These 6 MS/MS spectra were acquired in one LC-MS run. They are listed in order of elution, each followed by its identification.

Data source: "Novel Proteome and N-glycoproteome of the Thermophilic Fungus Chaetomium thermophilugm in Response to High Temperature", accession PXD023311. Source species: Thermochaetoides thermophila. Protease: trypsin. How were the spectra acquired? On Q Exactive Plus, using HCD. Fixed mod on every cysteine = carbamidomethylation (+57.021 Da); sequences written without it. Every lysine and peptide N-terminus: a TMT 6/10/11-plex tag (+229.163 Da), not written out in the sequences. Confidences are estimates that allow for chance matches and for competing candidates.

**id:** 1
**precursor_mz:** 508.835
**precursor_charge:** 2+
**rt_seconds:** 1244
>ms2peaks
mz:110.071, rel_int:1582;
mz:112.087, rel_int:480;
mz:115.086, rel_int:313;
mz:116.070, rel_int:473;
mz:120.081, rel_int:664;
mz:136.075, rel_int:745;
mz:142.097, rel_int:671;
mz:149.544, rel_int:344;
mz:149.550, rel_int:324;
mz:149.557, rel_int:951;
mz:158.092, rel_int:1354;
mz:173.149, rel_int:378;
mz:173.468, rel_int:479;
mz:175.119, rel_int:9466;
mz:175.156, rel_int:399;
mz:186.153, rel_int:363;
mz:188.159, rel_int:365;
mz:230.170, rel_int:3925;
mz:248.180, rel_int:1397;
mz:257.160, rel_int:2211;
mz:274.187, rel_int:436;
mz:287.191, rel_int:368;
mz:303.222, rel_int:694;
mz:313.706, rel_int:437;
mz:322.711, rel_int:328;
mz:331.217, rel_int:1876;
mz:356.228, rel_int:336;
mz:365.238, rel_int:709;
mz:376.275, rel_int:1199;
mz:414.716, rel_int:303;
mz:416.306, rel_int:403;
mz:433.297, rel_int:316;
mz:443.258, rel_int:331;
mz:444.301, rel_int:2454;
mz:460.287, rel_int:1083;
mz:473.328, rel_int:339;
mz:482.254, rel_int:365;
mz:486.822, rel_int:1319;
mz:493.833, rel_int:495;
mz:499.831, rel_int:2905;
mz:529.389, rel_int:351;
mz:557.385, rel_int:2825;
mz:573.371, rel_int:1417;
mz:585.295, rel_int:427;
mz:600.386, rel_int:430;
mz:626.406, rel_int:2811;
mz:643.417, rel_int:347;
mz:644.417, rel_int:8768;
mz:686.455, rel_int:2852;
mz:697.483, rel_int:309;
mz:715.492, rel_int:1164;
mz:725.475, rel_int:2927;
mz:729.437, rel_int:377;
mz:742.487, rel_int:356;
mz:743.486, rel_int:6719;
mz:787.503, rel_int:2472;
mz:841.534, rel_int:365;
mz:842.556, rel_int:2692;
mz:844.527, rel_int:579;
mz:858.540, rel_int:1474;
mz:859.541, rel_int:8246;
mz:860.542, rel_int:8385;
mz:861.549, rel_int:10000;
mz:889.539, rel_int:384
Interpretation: TLISVVR [0.99]
Molecular formula: C43[13C]4H86N11[15N]O12 | Calculated mass: 1015.6593 Da | Backbone bonds with an ion: 6 of 6 | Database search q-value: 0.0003
Annotation: 175.119 y1, 274.187 y2, 460.287 y4, 573.371 y5, 287.191 y5++, 686.455 y6, 331.217 b1, 444.301 b2, 557.385 b3, 644.417 b4, 743.486 b5, 842.556 b6, 158.092 y1-NH3, 257.160 y2-NH3, 356.228 y3-NH3, 443.258 y4-NH3, 626.406 b4-H2O, 725.475 b5-H2O, 303.222 a1, 416.306 a2, 529.389 a3, 715.492 a5, 499.831 prec-H2O++, 112.087 immonium R-NH3, 230.170 tag ion

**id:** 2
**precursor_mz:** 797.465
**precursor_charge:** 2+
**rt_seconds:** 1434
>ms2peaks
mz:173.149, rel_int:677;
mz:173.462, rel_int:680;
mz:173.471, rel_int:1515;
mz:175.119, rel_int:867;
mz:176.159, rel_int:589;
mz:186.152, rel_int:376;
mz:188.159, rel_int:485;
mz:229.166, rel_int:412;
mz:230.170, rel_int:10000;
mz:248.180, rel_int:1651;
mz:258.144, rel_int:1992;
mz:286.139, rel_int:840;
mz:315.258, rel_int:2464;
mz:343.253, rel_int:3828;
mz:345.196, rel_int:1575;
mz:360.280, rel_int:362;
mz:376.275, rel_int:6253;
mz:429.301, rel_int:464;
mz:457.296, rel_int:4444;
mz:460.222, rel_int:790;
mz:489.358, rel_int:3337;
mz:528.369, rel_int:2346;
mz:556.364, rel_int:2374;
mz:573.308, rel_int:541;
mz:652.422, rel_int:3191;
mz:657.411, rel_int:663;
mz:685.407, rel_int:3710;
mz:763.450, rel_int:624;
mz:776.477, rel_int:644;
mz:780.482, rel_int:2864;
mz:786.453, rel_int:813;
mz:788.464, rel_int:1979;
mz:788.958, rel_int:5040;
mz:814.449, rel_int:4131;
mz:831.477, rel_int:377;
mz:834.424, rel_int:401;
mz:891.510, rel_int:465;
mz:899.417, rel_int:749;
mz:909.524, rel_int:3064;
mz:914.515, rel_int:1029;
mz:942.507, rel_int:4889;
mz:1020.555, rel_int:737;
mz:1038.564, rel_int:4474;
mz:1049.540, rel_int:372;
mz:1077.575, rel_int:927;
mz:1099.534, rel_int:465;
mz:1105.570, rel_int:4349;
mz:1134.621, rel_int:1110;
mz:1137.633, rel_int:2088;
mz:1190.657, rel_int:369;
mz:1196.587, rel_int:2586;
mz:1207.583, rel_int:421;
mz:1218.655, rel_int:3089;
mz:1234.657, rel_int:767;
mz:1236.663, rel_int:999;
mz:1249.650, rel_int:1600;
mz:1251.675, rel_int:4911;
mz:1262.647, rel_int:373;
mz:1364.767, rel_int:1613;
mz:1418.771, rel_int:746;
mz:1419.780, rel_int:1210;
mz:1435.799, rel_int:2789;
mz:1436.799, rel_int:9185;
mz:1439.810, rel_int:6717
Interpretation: LNVEEQYLK [0.99]
Molecular formula: C67[13C]8H122N14[15N]2O21 | Calculated mass: 1592.9180 Da | Backbone bonds with an ion: 8 of 8 | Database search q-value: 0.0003
Annotation: 376.275 y1, 489.358 y2, 652.422 y3, 780.482 y4, 909.524 y5, 1038.564 y6, 1137.633 y7, 1251.675 y8, 343.253 b1, 457.296 b2, 556.364 b3, 685.407 b4, 814.449 b5, 942.507 b6, 1105.570 b7, 1218.655 b8, 763.450 y4-NH3, 891.510 y5-H2O, 1020.555 y6-H2O, 1234.657 y8-NH3, 315.258 a1, 429.301 a2, 528.369 a3, 657.411 a4, 786.453 a5, 914.515 a6, 1077.575 a7, 1190.657 a8, 788.464 prec-H2O++, 788.958 prec-NH3++, 230.170 tag ion

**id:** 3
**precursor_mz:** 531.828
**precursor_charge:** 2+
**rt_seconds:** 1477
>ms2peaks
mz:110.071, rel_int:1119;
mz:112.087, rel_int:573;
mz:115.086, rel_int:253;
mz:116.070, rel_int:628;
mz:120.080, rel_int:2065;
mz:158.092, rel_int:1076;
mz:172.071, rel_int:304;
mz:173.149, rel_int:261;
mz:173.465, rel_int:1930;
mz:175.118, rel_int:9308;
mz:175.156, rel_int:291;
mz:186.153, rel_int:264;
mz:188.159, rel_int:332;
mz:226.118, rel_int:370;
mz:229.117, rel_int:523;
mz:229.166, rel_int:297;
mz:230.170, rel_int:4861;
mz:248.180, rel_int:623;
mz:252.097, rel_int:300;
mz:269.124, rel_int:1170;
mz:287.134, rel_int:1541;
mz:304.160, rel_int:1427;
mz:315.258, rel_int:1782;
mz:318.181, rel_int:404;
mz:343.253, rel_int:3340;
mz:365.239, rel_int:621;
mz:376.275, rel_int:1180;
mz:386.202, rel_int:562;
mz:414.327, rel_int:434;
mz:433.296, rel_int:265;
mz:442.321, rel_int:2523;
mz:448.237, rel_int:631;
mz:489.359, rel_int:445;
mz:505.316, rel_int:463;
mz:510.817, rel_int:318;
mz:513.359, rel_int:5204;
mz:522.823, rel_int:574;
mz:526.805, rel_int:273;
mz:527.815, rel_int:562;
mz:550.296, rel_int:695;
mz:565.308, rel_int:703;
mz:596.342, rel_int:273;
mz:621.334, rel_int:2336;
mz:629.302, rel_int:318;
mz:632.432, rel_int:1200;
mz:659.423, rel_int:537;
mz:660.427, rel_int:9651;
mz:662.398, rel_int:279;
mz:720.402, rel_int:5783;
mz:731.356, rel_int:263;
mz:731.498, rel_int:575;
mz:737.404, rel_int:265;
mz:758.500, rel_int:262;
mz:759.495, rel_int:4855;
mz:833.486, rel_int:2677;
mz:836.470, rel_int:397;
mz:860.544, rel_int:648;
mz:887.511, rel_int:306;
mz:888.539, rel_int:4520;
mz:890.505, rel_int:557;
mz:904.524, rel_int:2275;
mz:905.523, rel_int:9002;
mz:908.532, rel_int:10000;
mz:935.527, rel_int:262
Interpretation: LVAFVER [0.99]
Molecular formula: C47[13C]4H84N11[15N]O12 | Calculated mass: 1061.6436 Da | Backbone bonds with an ion: 6 of 6 | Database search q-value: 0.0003
Annotation: 175.118 y1, 304.160 y2, 550.296 y4, 621.334 y5, 720.402 y6, 343.253 b1, 442.321 b2, 513.359 b3, 660.427 b4, 759.495 b5, 888.539 b6, 158.092 y1-NH3, 287.134 y2-NH3, 386.202 y3-NH3, 315.258 a1, 414.327 a2, 632.432 a4, 731.498 a5, 860.544 a6, 522.823 prec-H2O++, 229.117 int. VE, 318.181 int. VAF, 112.087 immonium R-NH3, 120.080 immonium F, 230.170 tag ion

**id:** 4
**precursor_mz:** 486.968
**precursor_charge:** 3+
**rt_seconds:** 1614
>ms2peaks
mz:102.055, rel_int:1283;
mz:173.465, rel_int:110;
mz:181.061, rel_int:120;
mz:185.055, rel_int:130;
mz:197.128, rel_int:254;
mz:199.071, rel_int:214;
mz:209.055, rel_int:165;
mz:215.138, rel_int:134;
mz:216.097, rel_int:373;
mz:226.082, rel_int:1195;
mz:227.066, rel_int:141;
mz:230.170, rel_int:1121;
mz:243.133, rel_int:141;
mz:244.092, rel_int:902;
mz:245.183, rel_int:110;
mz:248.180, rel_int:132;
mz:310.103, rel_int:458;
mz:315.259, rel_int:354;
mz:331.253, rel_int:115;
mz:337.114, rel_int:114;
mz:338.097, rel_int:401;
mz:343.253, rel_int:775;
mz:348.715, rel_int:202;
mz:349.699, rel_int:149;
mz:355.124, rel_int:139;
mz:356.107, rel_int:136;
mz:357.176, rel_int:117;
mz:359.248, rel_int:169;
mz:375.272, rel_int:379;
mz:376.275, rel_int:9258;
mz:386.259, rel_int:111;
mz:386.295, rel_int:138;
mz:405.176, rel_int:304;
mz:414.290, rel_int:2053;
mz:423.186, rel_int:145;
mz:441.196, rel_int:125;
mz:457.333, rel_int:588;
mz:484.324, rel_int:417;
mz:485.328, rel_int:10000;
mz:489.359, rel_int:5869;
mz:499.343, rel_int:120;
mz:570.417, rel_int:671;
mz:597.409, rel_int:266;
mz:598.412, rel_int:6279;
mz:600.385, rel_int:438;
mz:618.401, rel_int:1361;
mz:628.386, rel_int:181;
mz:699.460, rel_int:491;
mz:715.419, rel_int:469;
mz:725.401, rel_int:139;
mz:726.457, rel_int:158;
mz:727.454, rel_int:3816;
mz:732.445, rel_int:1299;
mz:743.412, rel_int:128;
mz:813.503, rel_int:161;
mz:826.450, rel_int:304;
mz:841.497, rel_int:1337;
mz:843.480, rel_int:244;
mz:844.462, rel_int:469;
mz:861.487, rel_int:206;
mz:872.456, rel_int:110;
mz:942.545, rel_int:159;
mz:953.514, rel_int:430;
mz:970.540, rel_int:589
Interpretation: IAAIENELK [0.99]
Molecular formula: C60[13C]8H117N13[15N]2O19 | Calculated mass: 1457.8859 Da | Backbone bonds with an ion: 8 of 8 | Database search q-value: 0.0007
Annotation: 376.275 y1, 489.359 y2, 245.183 y2++, 618.401 y3, 732.445 y4, 861.487 y5, 343.253 b1, 414.290 b2, 485.328 b3, 598.412 b4, 727.454 b5, 841.497 b6, 970.540 b7, 359.248 y1-NH3, 600.385 y3-H2O, 715.419 y4-NH3, 843.480 y5-H2O, 844.462 y5-NH3, 953.514 b7-NH3, 315.259 a1, 386.295 a2, 457.333 a3, 570.417 a4, 699.460 a5, 813.503 a6, 942.545 a7, 215.138 int. IE-CO, 216.097 int. EN-CO, 226.082 int. EN-H2O, 243.133 int. IE, 244.092 int. EN, 357.176 int. IEN, 102.055 immonium E, 230.170 tag ion

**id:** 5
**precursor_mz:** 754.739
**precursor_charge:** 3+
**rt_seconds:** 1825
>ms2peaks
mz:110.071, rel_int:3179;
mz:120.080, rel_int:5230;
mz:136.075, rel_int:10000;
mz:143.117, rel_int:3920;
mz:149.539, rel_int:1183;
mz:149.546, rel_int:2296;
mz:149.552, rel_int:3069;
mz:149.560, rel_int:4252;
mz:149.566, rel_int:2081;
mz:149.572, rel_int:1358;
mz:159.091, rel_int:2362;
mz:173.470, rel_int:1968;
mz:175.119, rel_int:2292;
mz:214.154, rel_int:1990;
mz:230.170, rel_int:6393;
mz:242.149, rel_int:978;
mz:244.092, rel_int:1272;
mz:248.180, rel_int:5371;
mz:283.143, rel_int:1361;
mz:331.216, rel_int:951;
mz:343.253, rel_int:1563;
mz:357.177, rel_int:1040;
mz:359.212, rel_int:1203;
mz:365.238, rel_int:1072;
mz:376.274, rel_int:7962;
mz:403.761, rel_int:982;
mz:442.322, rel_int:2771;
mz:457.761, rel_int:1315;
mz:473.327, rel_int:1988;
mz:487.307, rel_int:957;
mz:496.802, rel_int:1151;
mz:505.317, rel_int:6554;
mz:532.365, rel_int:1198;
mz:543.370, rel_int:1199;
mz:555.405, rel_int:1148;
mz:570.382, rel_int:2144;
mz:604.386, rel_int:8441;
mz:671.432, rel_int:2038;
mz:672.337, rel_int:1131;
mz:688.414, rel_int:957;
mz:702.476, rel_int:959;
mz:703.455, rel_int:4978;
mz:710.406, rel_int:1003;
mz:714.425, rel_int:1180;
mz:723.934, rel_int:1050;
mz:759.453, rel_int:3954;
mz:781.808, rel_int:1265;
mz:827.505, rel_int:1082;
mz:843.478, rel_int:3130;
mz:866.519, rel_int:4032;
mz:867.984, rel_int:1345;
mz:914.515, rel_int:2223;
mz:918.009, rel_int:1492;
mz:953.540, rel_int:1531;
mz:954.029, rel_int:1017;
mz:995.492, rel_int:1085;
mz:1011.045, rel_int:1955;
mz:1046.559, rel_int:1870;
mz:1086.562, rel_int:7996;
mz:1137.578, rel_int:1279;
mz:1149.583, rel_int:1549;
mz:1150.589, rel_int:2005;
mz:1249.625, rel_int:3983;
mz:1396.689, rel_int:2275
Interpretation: VITQGDAGDYFYVVEK [0.98]
Molecular formula: C99[13C]8H162N20[15N]2O31 | Calculated mass: 2261.1985 Da | Backbone bonds with an ion: 12 of 15 | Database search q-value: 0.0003
Annotation: 376.274 y1, 505.317 y2, 604.386 y3, 703.455 y4, 866.519 y5, 442.322 b2, 543.370 b3, 671.432 b4, 843.478 b6, 914.515 b7, 1086.562 b9, 1249.625 b10, 1396.689 b11, 487.307 y2-H2O, 244.092 int. GDA, 120.080 immonium F, 136.075 immonium Y, 230.170 tag ion

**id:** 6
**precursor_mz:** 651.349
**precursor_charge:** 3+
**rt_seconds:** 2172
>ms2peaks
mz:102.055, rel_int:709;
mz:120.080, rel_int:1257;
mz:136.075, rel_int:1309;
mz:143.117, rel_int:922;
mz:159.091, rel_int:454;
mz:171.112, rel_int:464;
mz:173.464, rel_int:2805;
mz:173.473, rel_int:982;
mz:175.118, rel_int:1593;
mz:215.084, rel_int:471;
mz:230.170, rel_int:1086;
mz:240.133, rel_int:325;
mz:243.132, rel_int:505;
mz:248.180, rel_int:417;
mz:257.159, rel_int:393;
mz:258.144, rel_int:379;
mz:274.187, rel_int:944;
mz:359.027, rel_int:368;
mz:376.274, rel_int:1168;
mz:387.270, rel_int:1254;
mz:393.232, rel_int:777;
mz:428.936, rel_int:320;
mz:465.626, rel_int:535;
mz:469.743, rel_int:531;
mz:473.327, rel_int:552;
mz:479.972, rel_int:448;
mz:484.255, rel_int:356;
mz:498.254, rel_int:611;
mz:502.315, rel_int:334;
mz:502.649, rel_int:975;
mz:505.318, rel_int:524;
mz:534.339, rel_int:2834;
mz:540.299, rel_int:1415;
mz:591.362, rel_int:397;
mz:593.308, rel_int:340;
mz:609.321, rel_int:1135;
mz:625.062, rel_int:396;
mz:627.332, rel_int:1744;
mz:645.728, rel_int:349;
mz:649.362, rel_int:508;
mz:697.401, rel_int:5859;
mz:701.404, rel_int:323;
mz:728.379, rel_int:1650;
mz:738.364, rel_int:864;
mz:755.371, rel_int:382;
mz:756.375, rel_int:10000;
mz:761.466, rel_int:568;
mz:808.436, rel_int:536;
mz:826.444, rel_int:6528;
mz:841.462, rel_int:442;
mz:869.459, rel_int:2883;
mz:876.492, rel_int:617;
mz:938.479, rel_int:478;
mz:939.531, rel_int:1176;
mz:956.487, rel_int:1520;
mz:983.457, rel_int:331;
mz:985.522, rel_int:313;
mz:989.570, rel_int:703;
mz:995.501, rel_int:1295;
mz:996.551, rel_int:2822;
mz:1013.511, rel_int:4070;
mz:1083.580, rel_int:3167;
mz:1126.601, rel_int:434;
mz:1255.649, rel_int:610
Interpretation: YFSELSGLEYFIVR [0.99]
Molecular formula: C91[13C]4H139N18[15N]O25 | Calculated mass: 1951.0294 Da | Backbone bonds with an ion: 13 of 13 | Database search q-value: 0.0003
Annotation: 175.118 y1, 274.187 y2, 387.270 y3, 534.339 y4, 697.401 y5, 826.444 y6, 939.531 y7, 996.551 y8, 1083.580 y9, 393.232 b1, 540.299 b2, 627.332 b3, 756.375 b4, 869.459 b5, 956.487 b6, 1013.511 b7, 1126.601 b8, 1255.649 b9, 257.159 y2-NH3, 808.436 y6-H2O, 609.321 b3-H2O, 738.364 b4-H2O, 938.479 b6-H2O, 995.501 b7-H2O, 728.379 a4, 841.462 a5, 985.522 a7, 143.117 int. GL-CO, 171.112 int. GL, 240.133 int. LSG-H2O, 243.132 int. EL, 258.144 int. LSG, 102.055 immonium E, 120.080 immonium F, 136.075 immonium Y, 230.170 tag ion